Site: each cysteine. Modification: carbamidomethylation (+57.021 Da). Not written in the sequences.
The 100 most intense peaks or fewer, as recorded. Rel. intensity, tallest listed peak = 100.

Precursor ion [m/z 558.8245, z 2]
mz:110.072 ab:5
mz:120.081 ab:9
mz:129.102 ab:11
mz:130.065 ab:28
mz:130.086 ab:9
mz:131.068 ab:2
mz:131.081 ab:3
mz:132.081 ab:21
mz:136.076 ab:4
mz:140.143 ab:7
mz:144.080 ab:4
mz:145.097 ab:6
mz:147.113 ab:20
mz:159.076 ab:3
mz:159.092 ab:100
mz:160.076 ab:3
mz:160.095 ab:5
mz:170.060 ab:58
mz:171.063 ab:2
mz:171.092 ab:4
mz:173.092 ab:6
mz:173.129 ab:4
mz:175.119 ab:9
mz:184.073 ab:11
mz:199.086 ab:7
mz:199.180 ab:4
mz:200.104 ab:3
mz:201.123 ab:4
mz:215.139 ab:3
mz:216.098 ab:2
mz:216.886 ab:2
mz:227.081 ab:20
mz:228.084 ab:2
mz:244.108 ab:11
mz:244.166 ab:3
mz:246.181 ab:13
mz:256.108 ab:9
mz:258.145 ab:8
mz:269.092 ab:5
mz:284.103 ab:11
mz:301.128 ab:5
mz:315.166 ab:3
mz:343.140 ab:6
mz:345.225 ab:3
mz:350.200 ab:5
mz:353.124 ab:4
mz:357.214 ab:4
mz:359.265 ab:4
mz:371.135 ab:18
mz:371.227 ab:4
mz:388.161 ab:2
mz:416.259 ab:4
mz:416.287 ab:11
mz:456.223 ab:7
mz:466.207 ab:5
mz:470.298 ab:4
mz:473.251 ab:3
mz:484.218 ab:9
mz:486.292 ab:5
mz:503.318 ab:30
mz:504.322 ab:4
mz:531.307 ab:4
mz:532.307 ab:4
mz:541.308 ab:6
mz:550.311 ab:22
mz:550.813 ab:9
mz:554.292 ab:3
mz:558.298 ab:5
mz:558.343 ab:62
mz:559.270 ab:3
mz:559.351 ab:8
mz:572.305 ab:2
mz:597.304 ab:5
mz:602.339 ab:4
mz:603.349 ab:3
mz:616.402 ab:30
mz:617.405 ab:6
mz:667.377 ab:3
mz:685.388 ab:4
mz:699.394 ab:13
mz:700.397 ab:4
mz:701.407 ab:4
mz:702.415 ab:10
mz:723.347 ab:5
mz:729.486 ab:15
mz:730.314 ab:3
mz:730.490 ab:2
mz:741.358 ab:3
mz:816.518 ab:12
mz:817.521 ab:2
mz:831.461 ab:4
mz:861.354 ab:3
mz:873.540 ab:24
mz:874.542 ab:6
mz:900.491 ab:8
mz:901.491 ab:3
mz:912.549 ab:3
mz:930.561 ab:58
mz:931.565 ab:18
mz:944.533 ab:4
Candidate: WGGSLLSGLVK (confidence 99%)
Modifications: none
Elemental formula: C52H85N13O14
Monoisotopic mass: 1115.6339 Da
Error: +0.5 ppm
Explained intensity: 48%
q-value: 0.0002
Protein: Maintenance of telomere capping protein 1, Mtc1 (A0A0F7SXR4)
Position in protein: 222-232
Protein's organism: Phaffia rhodozyma
Stretches of unproven order: none
Peak identities: y1-H2O at 129.102, y1-NH3 at 130.086, y1 at 147.113, W immonium at 159.092, W immonium isotope at 160.095, internal SL-CO at 173.129, internal SL at 201.123, b2 at 244.108, y2 at 246.181, internal GSL at 258.145, b3 at 301.128, internal GGSL at 315.166, internal SGLV at 357.214, y3 at 359.265, internal GSLL at 371.227, b4 at 388.161, y4 at 416.287, y5-NH3 at 486.292, y5 at 503.318, y5 isotope at 504.322, parent-NH3++ at 550.311, parent-NH3++ isotope at 550.813, y6 at 616.402, y6 isotope at 617.405, y7 at 729.486, y7 isotope at 730.490, y8 at 816.518, y8 isotope at 817.521, y9 at 873.540, y9 isotope at 874.542, y10-H2O at 912.549, y10 at 930.561, y10 isotope at 931.565

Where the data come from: The sample is from Phaffia rhodozyma. Conditions of this sample: strain: CBS 6938; material: cells; time: 12 h culture; extract: K-ε-GG ubiquitin remnant peptide enrichment. Proteins were digested with trypsin. MS/MS on Q Exactive HF-X, fragmentation by HCD.